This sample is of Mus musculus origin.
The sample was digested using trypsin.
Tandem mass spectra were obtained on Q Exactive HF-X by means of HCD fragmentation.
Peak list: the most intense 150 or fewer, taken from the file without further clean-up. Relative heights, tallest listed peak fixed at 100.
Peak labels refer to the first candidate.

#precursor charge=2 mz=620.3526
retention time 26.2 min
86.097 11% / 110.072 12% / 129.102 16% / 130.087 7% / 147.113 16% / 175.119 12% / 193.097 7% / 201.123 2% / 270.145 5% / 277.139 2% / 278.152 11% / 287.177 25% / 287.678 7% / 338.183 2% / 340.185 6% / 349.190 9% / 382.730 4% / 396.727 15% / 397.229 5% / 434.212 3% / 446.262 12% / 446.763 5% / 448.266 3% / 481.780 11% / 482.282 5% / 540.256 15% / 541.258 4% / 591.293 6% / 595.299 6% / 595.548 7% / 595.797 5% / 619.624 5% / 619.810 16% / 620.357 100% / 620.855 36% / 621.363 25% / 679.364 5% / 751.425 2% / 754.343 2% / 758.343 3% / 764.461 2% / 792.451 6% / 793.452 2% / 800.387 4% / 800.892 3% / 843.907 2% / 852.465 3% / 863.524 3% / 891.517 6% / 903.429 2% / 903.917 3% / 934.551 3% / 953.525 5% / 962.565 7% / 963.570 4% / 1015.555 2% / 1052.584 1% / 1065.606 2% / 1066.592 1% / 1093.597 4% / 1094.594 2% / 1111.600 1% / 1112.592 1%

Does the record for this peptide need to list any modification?
No, none to report.

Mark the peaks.
y1 147.113
y2 278.152
y3 349.190
b6 679.364
b6 2+ 340.185
b7 792.451
b7 2+ 396.727
b8 891.517
b8 2+ 446.262
b9 2+ 481.780
b10 1093.597
y1-H2O 129.102
y1-NH3 130.087
b2-NH3 277.139
a8 863.524
a10 1065.606
precursor 2+ 620.357
internal VT 201.123
imm. L/I 86.097
imm. H 110.072
b7 2+ iso1 397.229
b8 2+ iso1 446.763
b9 2+ iso1 482.282
precursor 2+ iso1 620.855
b7 iso1 793.452
b10 iso1 1094.594

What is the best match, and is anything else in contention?
1) HRVTGQIVAMK	99%

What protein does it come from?
Cyclin-dependent kinase 1 (Cdk1, P11440), residues 23 to 33.

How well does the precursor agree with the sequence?
The deviation from the calculated m/z of 620.3532 is -0.9 ppm.